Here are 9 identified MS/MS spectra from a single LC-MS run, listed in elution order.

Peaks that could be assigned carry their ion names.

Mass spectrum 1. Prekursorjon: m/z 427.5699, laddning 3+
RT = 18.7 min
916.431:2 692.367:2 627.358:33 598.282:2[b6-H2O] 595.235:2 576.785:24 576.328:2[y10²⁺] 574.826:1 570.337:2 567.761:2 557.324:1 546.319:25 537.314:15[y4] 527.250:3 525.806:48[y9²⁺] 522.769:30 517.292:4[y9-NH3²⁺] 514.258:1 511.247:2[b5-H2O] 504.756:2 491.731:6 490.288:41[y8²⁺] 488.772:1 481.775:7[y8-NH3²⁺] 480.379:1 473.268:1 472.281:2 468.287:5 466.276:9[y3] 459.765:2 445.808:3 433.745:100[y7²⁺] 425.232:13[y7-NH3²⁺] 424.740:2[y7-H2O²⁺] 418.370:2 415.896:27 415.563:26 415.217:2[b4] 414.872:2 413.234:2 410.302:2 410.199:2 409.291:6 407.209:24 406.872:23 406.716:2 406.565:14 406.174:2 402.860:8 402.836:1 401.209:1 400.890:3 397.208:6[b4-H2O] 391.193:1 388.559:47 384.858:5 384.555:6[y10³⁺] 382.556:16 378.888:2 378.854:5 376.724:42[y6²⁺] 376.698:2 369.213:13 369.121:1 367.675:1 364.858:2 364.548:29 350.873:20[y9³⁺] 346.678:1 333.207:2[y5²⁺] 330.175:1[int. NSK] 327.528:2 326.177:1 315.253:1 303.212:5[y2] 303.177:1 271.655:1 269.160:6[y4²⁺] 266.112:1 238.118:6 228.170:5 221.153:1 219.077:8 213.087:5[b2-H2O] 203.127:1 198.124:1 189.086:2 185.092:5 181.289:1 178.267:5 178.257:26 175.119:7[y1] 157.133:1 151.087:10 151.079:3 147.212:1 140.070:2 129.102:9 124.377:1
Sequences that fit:
1. ETALNSKAYKR - 0.99
Chemical formula: C55H93N17O18
Precursor error: -0.5 ppm
Explained intensity: 40%
Protein: SWI/SNF-related matrix-associated actin-dependent regulator of chromatin subfamily A member 2 (SMARCA2, P51531)
Protein's organism: Homo sapiens

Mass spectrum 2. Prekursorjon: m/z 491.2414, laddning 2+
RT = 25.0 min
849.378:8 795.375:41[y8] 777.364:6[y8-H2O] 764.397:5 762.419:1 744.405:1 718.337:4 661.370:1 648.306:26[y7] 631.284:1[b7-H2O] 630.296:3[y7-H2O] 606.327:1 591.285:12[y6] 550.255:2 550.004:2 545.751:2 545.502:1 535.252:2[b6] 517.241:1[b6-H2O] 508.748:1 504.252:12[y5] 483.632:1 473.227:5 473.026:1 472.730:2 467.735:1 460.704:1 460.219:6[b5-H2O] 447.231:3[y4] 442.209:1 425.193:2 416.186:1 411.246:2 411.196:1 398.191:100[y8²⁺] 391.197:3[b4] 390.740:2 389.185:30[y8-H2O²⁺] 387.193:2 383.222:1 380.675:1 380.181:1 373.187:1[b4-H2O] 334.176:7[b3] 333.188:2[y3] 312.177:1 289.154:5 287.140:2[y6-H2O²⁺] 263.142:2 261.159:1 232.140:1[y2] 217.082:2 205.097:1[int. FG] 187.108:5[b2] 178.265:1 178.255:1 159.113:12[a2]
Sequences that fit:
1. SVFGSGNTGR - 0.99
Chemical formula: C40H64N14O15
Precursor error: +0.7 ppm
Explained intensity: 79%
Protein: Nuclear pore complex protein Nup214 (NUP214, P35658)
Protein's organism: Homo sapiens
Probably co-isolated: SESAQSKML, charge 2, m/z 490.74; its peaks: b2 217.082, y2 263.142, y5 606.327, b7 718.337, y7 764.397, b8 849.378

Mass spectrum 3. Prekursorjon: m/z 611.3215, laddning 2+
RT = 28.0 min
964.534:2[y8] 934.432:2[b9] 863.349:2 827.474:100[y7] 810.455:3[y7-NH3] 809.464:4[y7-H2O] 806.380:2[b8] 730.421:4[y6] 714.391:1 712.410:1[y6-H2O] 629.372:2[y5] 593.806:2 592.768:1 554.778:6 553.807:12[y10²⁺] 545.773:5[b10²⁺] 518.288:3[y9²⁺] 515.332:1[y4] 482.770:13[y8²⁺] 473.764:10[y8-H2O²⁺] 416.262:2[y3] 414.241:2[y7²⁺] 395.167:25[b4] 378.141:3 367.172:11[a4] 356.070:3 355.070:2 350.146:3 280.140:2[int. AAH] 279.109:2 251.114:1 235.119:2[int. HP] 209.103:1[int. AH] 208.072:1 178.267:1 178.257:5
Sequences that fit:
1. DAAHPTNVQRL - 0.99
Chemical formula: C51H84N18O17
Precursor error: +1.9 ppm
Explained intensity: 86%
Protein: Catenin beta-1 (CTNNB1, P35222)
Protein's organism: Homo sapiens

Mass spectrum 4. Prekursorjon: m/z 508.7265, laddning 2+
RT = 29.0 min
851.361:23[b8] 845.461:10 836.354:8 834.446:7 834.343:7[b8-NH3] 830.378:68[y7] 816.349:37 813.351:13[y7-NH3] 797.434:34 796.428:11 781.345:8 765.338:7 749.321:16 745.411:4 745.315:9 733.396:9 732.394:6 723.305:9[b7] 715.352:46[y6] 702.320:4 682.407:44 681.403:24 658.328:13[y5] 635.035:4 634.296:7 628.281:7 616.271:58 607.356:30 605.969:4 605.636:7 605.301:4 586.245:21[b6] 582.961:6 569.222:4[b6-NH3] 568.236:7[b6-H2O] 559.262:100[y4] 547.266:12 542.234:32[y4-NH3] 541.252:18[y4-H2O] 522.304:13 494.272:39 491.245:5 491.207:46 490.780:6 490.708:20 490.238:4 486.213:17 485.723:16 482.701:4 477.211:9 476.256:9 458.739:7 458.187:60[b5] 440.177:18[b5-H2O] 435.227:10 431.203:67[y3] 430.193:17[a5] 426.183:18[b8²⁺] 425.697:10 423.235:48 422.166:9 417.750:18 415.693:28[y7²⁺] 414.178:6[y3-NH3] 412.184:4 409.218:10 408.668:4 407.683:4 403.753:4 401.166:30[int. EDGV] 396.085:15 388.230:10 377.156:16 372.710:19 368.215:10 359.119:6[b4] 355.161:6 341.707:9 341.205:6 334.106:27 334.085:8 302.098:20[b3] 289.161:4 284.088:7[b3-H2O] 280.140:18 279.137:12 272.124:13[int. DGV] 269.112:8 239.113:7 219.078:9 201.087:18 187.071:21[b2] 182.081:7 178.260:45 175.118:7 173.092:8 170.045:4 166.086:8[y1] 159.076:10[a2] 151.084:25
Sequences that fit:
1. GEDGVQHQF - 0.99
Chemical formula: C43H61N13O16
Precursor error: +2.5 ppm
Explained intensity: 41%
Protein: von Willebrand factor (VWF, P04275)
Protein's organism: Homo sapiens
Probably co-isolated: AM(ox)DPPVVNR, charge 2, m/z 507.76; its peaks: y1 175.118, b2 219.078, y2 289.161, b3 334.106, y3 388.230, y6 681.403, y7 796.428

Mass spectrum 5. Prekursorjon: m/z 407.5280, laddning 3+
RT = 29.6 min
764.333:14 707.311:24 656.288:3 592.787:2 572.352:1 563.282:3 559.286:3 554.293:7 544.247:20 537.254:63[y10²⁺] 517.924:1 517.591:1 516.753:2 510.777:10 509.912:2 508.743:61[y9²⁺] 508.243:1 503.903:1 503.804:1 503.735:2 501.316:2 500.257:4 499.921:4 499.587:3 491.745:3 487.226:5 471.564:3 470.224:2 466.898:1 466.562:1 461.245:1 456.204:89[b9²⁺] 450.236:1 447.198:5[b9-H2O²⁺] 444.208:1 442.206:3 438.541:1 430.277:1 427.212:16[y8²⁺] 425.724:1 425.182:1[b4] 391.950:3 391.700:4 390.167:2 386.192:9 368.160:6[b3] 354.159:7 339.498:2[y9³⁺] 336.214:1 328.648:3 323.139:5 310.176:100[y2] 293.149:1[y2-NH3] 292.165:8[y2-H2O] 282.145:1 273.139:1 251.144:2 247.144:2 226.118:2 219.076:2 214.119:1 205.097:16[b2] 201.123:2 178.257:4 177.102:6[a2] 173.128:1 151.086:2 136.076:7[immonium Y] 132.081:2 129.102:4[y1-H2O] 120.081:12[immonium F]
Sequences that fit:
1. FGYGGRASDYK - 0.99
Chemical formula: C55H77N15O17
Precursor error: -0.0 ppm
Explained intensity: 67%
Protein: Myelin basic protein (MBP, P02686)
Protein's organism: Homo sapiens

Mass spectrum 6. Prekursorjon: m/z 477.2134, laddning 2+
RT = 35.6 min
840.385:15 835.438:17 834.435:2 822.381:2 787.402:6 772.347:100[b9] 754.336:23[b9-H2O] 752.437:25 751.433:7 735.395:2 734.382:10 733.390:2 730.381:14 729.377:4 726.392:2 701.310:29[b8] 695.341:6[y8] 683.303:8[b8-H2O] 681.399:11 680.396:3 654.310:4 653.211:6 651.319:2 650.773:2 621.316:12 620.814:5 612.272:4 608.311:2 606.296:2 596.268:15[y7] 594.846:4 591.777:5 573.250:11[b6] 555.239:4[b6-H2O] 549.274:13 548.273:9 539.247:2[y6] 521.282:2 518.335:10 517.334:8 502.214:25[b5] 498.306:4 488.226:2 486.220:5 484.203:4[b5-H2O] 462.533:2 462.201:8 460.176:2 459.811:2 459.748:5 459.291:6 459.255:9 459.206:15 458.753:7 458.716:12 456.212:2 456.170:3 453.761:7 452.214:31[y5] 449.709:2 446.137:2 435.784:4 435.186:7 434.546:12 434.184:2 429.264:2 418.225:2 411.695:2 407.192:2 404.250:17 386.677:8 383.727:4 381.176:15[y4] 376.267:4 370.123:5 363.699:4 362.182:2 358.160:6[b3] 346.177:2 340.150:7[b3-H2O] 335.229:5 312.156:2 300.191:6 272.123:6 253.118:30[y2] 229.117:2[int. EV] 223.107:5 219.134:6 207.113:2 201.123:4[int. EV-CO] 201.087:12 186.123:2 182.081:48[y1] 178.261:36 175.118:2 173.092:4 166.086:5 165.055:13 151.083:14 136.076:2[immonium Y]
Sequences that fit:
1. EEVGSAGAAY - 0.99
Chemical formula: C40H60N10O17
Precursor error: -1.6 ppm
Explained intensity: 42%
Protein: Germinal-center associated nuclear protein (MCM3AP, O60318)
Protein's organism: Homo sapiens
Probably co-isolated: AEAYLGKTV, charge 2, m/z 476.26; its peaks: b2 201.087, y2 219.134, b3 272.123, y4 404.250, b4 435.186, y5 517.334, b5 548.273, y6 680.396, b7 733.390, y7 751.433, b8 834.435

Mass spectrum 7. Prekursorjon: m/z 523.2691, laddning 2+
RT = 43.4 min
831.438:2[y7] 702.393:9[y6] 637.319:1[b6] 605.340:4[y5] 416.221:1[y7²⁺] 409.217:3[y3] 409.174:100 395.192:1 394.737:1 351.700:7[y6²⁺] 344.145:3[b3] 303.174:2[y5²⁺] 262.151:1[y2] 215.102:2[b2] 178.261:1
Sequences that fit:
1. VDEPPVFSR - 0.99
Chemical formula: C47H72N12O15
Precursor error: -0.3 ppm
Explained intensity: 25%
Protein: Cadherin-10 (CDH10, Q9Y6N8)
Protein's organism: Homo sapiens

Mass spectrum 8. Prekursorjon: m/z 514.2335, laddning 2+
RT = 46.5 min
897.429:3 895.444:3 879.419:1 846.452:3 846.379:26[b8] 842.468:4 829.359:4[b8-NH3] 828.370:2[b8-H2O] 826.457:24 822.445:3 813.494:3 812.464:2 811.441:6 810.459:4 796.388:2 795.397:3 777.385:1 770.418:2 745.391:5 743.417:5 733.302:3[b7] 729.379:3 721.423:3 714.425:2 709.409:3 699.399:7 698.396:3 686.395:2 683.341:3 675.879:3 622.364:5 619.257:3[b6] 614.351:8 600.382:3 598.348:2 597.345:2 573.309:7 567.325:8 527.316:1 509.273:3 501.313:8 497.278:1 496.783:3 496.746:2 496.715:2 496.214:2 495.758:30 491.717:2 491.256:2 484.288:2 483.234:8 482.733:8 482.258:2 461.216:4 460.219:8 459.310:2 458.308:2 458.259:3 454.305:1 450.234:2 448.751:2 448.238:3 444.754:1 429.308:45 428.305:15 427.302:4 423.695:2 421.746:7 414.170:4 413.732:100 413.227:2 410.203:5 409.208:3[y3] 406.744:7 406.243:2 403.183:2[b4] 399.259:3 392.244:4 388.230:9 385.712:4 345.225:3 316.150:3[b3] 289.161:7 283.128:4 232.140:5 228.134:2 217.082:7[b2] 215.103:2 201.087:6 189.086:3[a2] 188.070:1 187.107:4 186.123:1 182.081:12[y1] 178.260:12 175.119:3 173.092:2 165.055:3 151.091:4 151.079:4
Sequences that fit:
1. SEVSDTNLY - 0.90
Chemical formula: C43H66N10O19
Precursor error: +1.8 ppm
Explained intensity: 12%
Protein: Antiviral innate immune response receptor RIG-I (RIGI, O95786)
Protein's organism: Homo sapiens
Probably co-isolated: EALNVLVNR, charge 2, m/z 514.30; its peaks: y1 175.119, b2 201.087, y2 289.161, y3 388.230, y4 501.313, y5 600.382, y6 714.425

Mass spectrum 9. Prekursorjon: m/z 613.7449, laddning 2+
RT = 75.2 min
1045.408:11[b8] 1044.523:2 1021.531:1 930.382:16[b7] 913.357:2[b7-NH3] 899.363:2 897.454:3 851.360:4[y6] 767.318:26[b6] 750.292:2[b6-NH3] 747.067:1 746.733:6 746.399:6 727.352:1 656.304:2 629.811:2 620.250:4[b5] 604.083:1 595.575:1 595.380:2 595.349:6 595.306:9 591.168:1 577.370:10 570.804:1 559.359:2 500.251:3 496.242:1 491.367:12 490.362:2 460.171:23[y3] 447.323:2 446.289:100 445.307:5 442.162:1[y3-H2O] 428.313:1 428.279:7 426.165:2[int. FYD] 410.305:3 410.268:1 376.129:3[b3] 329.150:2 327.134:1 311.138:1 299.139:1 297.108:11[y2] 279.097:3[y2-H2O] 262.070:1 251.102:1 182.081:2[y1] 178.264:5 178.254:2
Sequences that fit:
1. NNM(ox)PFFYDY - 0.99
Chemical formula: C58H71N11O17S
Precursor error: +0.2 ppm
Explained intensity: 34%
Protein: Probable E3 ubiquitin-protein ligase HECTD4 (HECTD4, Q9Y4D8)
Protein's organism: Homo sapiens

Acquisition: The sample was obtained from Homo sapiens. Protease treatment was omitted before the peptides were measured. Instrument: Orbitrap Fusion Lumos, CID.